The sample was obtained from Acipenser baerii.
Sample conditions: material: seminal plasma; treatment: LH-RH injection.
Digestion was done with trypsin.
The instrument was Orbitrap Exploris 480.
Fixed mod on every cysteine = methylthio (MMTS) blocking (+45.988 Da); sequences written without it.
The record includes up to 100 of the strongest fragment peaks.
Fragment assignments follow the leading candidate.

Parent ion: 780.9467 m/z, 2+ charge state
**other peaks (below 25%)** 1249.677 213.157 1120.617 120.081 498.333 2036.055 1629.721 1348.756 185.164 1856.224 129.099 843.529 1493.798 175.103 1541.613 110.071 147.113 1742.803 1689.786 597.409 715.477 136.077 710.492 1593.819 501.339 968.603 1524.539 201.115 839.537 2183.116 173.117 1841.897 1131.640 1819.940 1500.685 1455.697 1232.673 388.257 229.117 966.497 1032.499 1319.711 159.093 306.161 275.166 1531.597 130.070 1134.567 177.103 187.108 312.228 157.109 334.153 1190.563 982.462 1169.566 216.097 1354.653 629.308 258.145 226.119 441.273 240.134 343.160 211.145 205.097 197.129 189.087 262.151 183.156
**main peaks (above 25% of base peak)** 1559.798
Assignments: 147.113: y1; 388.257: y3; 501.339: y4; 715.477: y6; 843.529: y7; 1120.617: y9; 1249.677: y10; 1348.756: y11; 213.157: b2; 312.228: b3; 441.273: b4; 258.145: y2-NH3; 1232.673: y10-NH3; 185.164: a2; 343.160: int VEN; 136.077: imm Y
Sequences that fit:
1. VLVENYQTILLQK (confidence 90%)
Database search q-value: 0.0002
From protein: Mesothelin-like protein (AOXY_G15435, A0AAD8G4P4)
Precursor neutral mass: 1559.879 Da
Order not fixed by the main ion series: V1-L2, N5-Y6, T8-I9, L11-Q12